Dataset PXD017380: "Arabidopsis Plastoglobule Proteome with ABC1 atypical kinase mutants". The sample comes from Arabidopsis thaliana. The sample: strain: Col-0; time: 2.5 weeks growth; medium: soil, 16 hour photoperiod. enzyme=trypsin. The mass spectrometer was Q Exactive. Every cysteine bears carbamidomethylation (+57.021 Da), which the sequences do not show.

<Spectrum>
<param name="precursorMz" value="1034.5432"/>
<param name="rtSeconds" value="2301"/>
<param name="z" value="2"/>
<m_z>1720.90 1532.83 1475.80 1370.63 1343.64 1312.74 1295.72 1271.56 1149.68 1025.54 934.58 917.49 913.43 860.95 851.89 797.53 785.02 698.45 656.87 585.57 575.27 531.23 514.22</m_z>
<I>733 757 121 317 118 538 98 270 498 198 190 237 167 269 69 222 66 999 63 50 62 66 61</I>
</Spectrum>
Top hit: SFIGMGYYNTHVPTVILR
P(correct): 99%
Mods: none
Formula: C96H146N24O25S
Calculated monoisotopic mass: 2067.0612 Da
Precursor mass error: +5.2 ppm
Cleavages seen: 9 of 17
Residues the ladder does not order: S1-F2, G4-M5, N9-T10, P13-R18
Peak assignments:
* 575.27 = b6-H2O+
* 656.87 = y11++
* 698.45 = y6+
* 797.53 = y7+
* 860.95 = y15++
* 917.49 = y16++
* 934.58 = y8+
* 1025.54 = prec-H2O++
* 1149.68 = y10+
* 1271.56 = b11+
* 1295.72 = y11-NH3+
* 1312.74 = y11+
* 1370.63 = b12+
* 1475.80 = y12+
* 1532.83 = y13+
* 1720.90 = y15+